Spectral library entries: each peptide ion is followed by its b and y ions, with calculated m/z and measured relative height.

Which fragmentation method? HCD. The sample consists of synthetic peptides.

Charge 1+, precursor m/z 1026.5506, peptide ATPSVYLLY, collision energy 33
173.092	36	b2
182.081	17	y1
270.145	13	b3
295.165	100	y2
357.177	36	b4
408.249	8	y3
456.245	58	b5
571.313	5	y4
619.309	89	b6
732.393	56	b7
845.477	8	b8
854.466	12	y7

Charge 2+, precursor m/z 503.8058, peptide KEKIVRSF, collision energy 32
166.086	7	y1
258.145	11	b2
375.237	8	y6^2
386.240	5	b3
409.219	9	y3
439.758	4	y7^2
499.324	4	b4
508.288	31	y4
621.372	53	y5
749.467	100	y6
878.509	94	y7

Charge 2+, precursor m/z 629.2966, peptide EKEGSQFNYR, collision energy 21
175.119	8	y1
258.145	14	b2
338.182	7	y2
387.187	30	b3
444.209	3	b4
452.225	8	y3
531.241	2	b5
564.775	34	y9^2
599.294	22	y4
659.299	3	b6
727.352	14	y5
814.384	16	y6
871.406	58	y7
920.411	3	b8
1000.448	100	y8

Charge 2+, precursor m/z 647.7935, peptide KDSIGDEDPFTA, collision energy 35
191.103	100	y2
244.129	16	b2
331.161	5	b3
338.171	2	y3
373.172	3	b7^2
430.685	6	b8^2
435.224	10	y4
444.245	10	b4
479.212	11	b9^2
501.267	4	b5
550.251	1	y5
552.746	1	b10^2
603.270	7	b11^2
616.294	15	b6
745.336	15	b7
860.363	98	b8
957.416	10	b9
1104.484	25	b10

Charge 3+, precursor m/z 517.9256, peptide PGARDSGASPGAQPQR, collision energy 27
155.081	6	b2
226.119	10	b3
356.672	7	b8^2
377.204	100	y7^2
420.720	20	y8^2
448.715	5	b10^2
477.225	10	b11^2
512.744	6	b12^2
528.289	10	y4
576.773	8	b13^2
599.326	6	y5
656.347	21	y6
712.337	22	b8
727.858	5	y15^2
753.400	37	y7
799.369	47	b9
1024.481	4	b12

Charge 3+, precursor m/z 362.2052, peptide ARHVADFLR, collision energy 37
175.119	98	y1
183.106	15	b3^2
228.146	73	b2
288.203	17	y2
365.204	100	b3
435.271	46	y3
550.298	21	y4
621.336	30	y5

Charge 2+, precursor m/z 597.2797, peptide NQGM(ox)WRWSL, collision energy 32
132.102	13	y1
219.134	18	y2
243.109	40	b2
300.130	12	b3
395.177	2	b6^2
405.213	4	y3
447.166	5	b4
561.314	26	y4
747.394	46	y5
789.346	8	b6
894.429	19	y6
951.451	100	y7
1062.457	8	b8
1079.509	4	y8

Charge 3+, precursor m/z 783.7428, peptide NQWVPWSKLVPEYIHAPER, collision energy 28
175.119	5	y1
243.109	58	b2
305.159	8	y5^2
361.701	2	y6^2
401.214	12	y3
429.188	61	b3
443.233	4	y7^2
472.251	13	y4
513.761	4	b8^2
528.257	30	b4
556.280	47	y9^2
570.303	7	b9^2
605.814	4	y10^2
609.310	18	y5
619.838	4	b10^2
625.309	1	b5
722.394	8	y6
726.404	4	y12^2
769.920	7	y13^2
862.960	3	y14^2
885.458	8	y7
911.486	100	y15^2
939.489	1	b15^2
961.020	19	y16^2
1014.500	4	y8
1026.516	3	b8
1054.060	19	y17^2
1111.553	90	y9
1139.600	8	b9
1210.621	13	y10
1238.668	11	b10
1323.706	7	y11
1464.763	1	b12
1538.833	1	y13

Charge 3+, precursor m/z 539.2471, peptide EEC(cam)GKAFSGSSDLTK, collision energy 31
147.113	50	y1
248.160	43	y2
259.092	8	b2
325.671	8	y6^2
361.245	28	y3
397.698	11	y8^2
563.304	49	y5
570.798	11	y11^2
599.309	62	y12^2
650.336	45	y6
679.324	94	y13^2
707.357	90	y7
794.389	100	y8
941.457	25	y9
1012.495	23	y10

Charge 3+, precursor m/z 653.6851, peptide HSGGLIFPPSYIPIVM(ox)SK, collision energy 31
147.113	10	y1
225.098	6	b2
234.145	6	y2
339.141	3	b4
345.696	22	y6^2
356.692	5	b7^2
381.180	11	y3
405.219	7	b8^2
452.225	22	b5
480.249	13	y4
565.309	67	b6
575.812	8	y10^2
593.333	7	y5
624.339	78	y11^2
690.385	92	y6
712.378	100	b7
803.470	7	y7
809.430	2	b8
966.533	5	y8
993.515	5	b10
1053.565	6	y9
1150.618	21	y10
1156.579	14	b11
1247.670	4	y11
1269.663	3	b12

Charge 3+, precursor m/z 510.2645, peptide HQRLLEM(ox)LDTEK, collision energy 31
147.113	77	y1
211.617	8	b3^2
266.125	12	b2
268.159	6	b4^2
276.155	14	y2
324.701	16	b5^2
377.203	53	y3
389.222	38	b6^2
422.226	7	b3
441.200	2	y7^2
462.740	52	b7^2
492.230	12	y4
519.282	22	b8^2
535.310	4	b4
576.795	100	b9^2
605.314	25	y5
627.319	20	b10^2
632.334	19	y10^2
648.394	17	b5
691.840	17	b11^2
696.364	45	y11^2
752.349	3	y6
777.437	18	b6
881.392	6	y7
924.472	8	b7
1037.556	2	b8
1152.583	6	b9

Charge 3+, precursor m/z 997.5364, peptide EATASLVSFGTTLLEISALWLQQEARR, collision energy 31
175.119	5	y1
201.087	5	b2
302.135	6	b3
373.172	1	b4
402.257	1	y3
460.204	5	b5
573.288	5	b6
672.356	3	b7
735.912	6	y12^2
759.388	1	b8
787.417	1	y6
800.434	3	y13^2
856.976	3	y14^2
913.518	4	y15^2
964.042	5	y16^2
1014.565	9	y17^2
1043.076	53	y18^2
1116.610	31	y19^2
1160.126	100	y20^2
1209.661	64	y21^2
1266.203	20	y22^2
1309.719	22	y23^2
1345.237	6	y24^2

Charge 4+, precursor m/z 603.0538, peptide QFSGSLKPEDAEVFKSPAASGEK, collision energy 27
147.113	6	y1
276.134	10	b2
330.172	9	y7^2
373.688	9	y8^2
420.209	4	y4
437.735	7	y9^2
491.246	5	y5
511.269	11	y10^2
522.255	12	y15^3
554.605	41	y16^3
560.803	14	y11^2
584.293	18	b16^3
597.304	16	y17^3
620.304	6	b6
625.325	11	y12^2
634.998	8	y18^3
645.304	4	b12^2
659.336	25	y7
660.843	12	y13^2
664.002	25	b19^3
664.009	25	y19^3
683.016	53	y20^3
694.838	3	b13^2
712.020	100	b21^3
712.027	100	y21^3
718.357	11	y14^2
746.368	43	y8
761.050	19	y22^3
768.372	3	b14^2
782.878	8	y15^2
831.404	73	y16^2
832.420	28	b15^2
874.463	6	y9
1021.531	5	y10

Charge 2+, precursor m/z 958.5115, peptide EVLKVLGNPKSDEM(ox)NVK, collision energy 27
147.113	3	y1
229.118	41	b2
246.181	6	y2
342.202	30	b3
360.224	13	y3
470.297	35	b4
507.260	17	y4
569.366	100	b5
636.302	39	y5
682.450	74	b6
723.867	15	y13^2
739.471	15	b7
751.329	9	y6
787.914	44	y14^2
835.925	35	b15^2
838.361	23	y7
844.456	53	y15^2
853.514	41	b8
885.459	84	b16^2
893.990	13	y16^2
1063.509	88	y9
1078.662	12	b10
1177.552	21	y10
1234.573	84	y11
1280.721	29	b12
1347.657	74	y12
1409.763	11	b13
1446.726	33	y13
1574.821	4	y14